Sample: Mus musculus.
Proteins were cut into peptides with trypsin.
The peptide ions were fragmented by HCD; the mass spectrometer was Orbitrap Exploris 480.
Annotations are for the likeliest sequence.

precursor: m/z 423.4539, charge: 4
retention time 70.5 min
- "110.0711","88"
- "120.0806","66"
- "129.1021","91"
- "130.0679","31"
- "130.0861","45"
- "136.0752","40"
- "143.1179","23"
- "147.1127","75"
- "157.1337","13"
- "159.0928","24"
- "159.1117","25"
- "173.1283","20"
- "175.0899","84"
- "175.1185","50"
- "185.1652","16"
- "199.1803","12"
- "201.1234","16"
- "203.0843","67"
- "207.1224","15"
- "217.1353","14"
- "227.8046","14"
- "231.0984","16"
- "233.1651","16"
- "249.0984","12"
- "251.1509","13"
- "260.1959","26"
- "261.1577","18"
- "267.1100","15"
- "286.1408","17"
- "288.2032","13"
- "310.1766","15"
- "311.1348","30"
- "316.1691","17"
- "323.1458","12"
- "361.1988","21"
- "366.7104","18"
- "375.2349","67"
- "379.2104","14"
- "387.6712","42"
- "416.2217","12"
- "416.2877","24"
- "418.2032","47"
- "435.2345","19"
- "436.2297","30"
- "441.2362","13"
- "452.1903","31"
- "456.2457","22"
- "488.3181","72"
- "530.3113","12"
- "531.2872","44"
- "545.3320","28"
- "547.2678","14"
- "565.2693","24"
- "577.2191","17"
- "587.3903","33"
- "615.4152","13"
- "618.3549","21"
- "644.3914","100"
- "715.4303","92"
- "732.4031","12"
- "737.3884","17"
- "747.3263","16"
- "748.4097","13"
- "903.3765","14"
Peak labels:
110.0711: immonium H
120.0806: immonium F
129.1021: y1-18
130.0861: y1-17
136.0752: immonium Y
147.1127: y1
310.1766: y2
387.6712: b6(2+)
441.2362: b3
452.1903: b7(2+)
903.3765: b7
Peptide call: RFHSMDELVEHYK (prob. 0.90)
Modifications: none
Chemical formula: C75H111N21O22S
Calculated mass: 1689.7933 Da
Explained intensity: 27%
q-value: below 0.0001
Organism: Mus musculus
Order taken from the database: R1-H3, S4-D6, L8-H11